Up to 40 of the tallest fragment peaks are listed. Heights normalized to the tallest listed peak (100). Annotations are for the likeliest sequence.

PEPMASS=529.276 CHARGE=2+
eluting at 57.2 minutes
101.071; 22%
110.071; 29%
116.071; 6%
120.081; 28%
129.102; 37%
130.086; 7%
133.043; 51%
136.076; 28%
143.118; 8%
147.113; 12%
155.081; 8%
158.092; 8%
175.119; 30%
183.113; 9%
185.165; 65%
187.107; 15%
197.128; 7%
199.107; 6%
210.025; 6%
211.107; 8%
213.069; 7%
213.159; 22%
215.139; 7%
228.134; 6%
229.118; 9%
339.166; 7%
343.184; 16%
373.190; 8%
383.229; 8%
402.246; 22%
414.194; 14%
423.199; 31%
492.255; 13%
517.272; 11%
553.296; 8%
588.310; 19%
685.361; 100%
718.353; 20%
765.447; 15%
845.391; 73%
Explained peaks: 175.12 y1 +R; 402.25 y3 +NL; 517.27 y4 +D; 588.31 y5 +A; 685.36 y6 +P; 343.18 y6(2+); 845.39 y7 +C[Carbamidomethyl]; 423.20 y7(2+); 213.16 b2 +LV; 373.19 b3 +C[Carbamidomethyl]; 158.09 y1-17; 414.19 y7-18(2+); 185.17 a2; 228.13 NL internal; 133.04 imm. C(cam)
Best match: LVC[Carbamidomethyl]PADNLR
Estimated confidence: 99%
Also possible: none
Mods: carbamidomethylation on C3
Theoretical neutral mass: 1056.5386 Da
Bonds covered: 6 of 8
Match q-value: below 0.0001
From protein: von Willebrand factor (VWF, P04275)
Residues: 774-782
Species: Homo sapiens
Stretches of unproven order: L1-V2, N7-L8

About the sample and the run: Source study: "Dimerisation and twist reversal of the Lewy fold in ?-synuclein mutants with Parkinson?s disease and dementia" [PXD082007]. Organism: Homo sapiens. Recorded for this sample: material: brain; extract: sarkosyl-insoluble fraction; clinical group: Parkinson's disease; method: label-free LC-MS/MS, Q Exactive Plus. enzyme=trypsin. Ions fragmented via HCD.